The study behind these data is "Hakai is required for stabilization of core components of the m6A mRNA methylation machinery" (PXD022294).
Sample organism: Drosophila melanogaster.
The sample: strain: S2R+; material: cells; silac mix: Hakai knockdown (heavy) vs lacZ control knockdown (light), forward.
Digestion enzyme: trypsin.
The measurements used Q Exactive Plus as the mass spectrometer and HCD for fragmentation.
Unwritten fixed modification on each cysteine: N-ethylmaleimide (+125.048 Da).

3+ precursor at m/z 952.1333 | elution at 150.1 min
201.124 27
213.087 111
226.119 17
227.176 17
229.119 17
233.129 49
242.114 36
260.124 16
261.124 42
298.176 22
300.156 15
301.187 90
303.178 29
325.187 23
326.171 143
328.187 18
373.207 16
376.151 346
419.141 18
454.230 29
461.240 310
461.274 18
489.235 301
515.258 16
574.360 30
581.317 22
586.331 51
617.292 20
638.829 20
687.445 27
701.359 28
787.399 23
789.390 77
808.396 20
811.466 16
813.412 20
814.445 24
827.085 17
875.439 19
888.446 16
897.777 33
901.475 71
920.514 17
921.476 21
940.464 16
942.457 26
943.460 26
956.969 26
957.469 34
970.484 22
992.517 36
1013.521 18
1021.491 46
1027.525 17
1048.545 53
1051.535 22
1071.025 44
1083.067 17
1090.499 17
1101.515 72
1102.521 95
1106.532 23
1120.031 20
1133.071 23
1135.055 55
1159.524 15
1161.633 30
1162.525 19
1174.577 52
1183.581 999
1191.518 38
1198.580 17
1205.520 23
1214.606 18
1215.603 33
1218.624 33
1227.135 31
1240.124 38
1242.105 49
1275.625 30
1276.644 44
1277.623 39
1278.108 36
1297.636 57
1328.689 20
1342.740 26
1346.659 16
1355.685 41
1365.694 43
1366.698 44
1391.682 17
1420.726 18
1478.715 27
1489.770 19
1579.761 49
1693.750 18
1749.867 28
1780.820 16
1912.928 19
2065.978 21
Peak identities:
- 301.187: y3
- 586.331: y5
- 701.359: y6
- 814.445: y7
- 901.475: y8
- 1048.545: y9
- 1161.633: y10
- 581.317: y10++
- 1276.644: y11
- 638.829: y11++
- 1391.682: y12
- 1478.715: y13
- 1579.761: y14
- 1749.867: y16
- 875.439: y16++
- 1912.928: y17
- 956.969: y17++
- 1021.491: y18++
- 1071.025: y19++
- 1135.055: y21++
- 1183.581: y22++
- 1240.124: y23++
- 827.085: y23+++
- 1297.636: y24++
- 897.777: y25+++
- 261.124: b2
- 376.151: b3
- 489.235: b4
- 813.412: b8
- 942.457: b9
- 1275.625: b12
- 1693.750: b16
- 1174.577: y22-H2O++
- 233.129: a2
- 461.240: a4
- 201.124: internal SL
- 213.087: internal PD
- 226.119: internal PGA
- 229.119: internal DI
- 300.156: internal AVE
- 325.187: internal PGAV
- 326.171: internal PDI
- 419.141: internal TSDD
- 454.230: internal PGAVE
- 461.274: internal LFSL
- 617.292: internal PGAVEY
- 943.460: b9 M+1
- 957.469: y17++ M+1
ID: YPDIPGAVEYGITSDDLFSLDREPGK [very strong]
Modifications: none
Elemental formula: C128H192N30O44
Monoisotopic mass: 2853.3709 Da
Error: +2.5 ppm
Explained intensity: 72%
Bond coverage: 20 of 25
Protein match: Thioredoxin reductase 1, mitochondrial (Trxr1, P91938)
Protein positions: 269-294
Organism: Drosophila melanogaster
Measured neutral mass: 2853.378 Da
Likely also present: LLIYAILPDGEVVGDSAR, 2+, precursor 951.03. Ions: b2 227.176, b5 574.360, b6 687.445, y11 1101.515, y12 1214.606